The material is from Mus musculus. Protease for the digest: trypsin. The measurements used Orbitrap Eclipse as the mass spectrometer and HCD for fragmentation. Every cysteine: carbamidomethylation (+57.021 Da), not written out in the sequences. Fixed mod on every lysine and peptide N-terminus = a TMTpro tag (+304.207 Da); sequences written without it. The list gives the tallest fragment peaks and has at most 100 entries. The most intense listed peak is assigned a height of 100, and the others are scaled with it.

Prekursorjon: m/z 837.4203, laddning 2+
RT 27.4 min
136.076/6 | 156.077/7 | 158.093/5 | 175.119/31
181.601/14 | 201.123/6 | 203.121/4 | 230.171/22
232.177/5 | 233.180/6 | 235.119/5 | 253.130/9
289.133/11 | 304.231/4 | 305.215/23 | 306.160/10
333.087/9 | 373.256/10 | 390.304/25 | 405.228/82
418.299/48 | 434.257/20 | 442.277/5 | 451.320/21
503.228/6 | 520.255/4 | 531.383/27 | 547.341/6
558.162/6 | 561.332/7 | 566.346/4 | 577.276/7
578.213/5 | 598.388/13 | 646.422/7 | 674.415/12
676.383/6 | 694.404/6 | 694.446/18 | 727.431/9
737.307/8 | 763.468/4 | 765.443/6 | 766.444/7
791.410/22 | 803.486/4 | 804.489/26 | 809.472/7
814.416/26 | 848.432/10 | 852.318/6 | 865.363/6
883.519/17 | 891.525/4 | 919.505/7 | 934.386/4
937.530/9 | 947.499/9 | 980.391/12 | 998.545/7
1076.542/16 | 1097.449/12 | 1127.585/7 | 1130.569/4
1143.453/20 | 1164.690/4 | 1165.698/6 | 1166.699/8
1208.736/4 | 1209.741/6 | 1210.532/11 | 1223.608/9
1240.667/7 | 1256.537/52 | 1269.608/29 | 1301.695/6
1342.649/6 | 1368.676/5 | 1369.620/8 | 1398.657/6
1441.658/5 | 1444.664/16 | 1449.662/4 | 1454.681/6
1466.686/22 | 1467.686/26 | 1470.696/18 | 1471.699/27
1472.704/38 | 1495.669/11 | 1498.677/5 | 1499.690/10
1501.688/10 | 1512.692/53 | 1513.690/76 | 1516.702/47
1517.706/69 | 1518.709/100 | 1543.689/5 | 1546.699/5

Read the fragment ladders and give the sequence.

The precursor sits at m/z 837.4203 with charge 2+, so the neutral mass is 1672.826 Da.

y ladder (C-terminus first), start = water + proton (19.018):
y1 175.119: +156.101 = R
y2 306.160: +131.041 = M
y3 405.228: +99.068 = V
y4 520.255: +115.027 = D
y5 577.276: +57.021 = G
y6 737.307: +160.031 = C(+57.02)
y7 865.363: +128.056 = Q
y8 980.391: +115.028 = a mass that would fit D
y9 1143.453: +163.062 = Y
y10 1256.537: +113.084 = L/I
Interval from the last y ion to the full peptide (MH+): 417.30 = L/I with the terminal +304.21

b series from the N-terminal end, starting value H+ (1.007):
b1 418.299: +417.292 = L/I with the terminal +304.21
b2 531.383: +113.084 = L/I
b3 694.446: +163.063 = Y
b4 809.472: +115.026 = a mass that would fit D
b5 937.530: +128.058 = Q
b? 1269.608: +332.078 = residues left unassigned
b? 1368.676: +99.068 = V
Taking water and the last b ion from MH+ leaves 287.15 = perhaps M + R, or T + W (order unknown)

That gives LLY[gap 115.026]QCGDVMR; these steps do not settle the rest. Each L may be isoleucine.

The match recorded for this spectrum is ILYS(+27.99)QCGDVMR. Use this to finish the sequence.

115.026: S(+27.99), 115.027 by calculation
The peptide's calculated mass is 1672.824 Da.

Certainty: very likely, 90%
Assigned peaks: 136.076 [imm(Y)], 158.093 [y1-17], 175.119 [y1], 289.133 [y2-17], 305.215 [cleaved tag], 306.160 [y2], 333.087 [internal CGD], 390.304 [a1], 405.228 [y3], 418.299 [b1], 503.228 [y4-17], 520.255 [y4], 531.383 [b2], 577.276 [y5], 694.446 [b3], 737.307 [y6], 809.472 [b4], 865.363 [y7], 937.530 [b5], 980.391 [y8], 1143.453 [y9], 1256.537 [y10], 1269.608 [b8], 1368.676 [b9]